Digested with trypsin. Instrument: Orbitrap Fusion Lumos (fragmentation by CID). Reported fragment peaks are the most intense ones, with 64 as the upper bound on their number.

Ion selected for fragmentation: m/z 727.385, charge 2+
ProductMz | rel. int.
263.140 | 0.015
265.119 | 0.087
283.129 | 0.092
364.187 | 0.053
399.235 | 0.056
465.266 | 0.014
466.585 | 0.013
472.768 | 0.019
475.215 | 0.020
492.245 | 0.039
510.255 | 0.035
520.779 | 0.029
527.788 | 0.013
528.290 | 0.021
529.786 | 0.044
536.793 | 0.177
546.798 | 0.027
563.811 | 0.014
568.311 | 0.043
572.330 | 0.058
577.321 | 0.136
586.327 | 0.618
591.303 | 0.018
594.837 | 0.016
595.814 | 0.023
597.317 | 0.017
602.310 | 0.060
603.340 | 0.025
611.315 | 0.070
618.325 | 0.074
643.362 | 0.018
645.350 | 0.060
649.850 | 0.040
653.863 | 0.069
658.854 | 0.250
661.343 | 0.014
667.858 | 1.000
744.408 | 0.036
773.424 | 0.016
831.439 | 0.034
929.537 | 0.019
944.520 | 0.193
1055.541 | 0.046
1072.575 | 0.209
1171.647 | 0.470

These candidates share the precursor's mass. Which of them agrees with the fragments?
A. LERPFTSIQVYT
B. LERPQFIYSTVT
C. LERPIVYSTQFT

Which one? A, LERPFTSIQVYT.

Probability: 0.99
Ion assignments: int VY = 263.140 | y2-H2O = 265.119 | y2 = 283.129 | y3-H2O = 364.187 | b3 = 399.235 | b8^2+ = 472.768 | y4-H2O = 492.245 | y4 = 510.255 | b9-H2O^2+ = 527.788 | b9^2+ = 536.793 | b10-H2O^2+ = 577.321 | b10^2+ = 586.327 | y10-H2O^2+ = 597.317 | b5 = 643.362 | b11-H2O^2+ = 658.854 | b11^2+ = 667.858 | b6 = 744.408 | b7 = 831.439 | b8 = 944.520 | y9 = 1055.541 | b9 = 1072.575 | b10 = 1171.647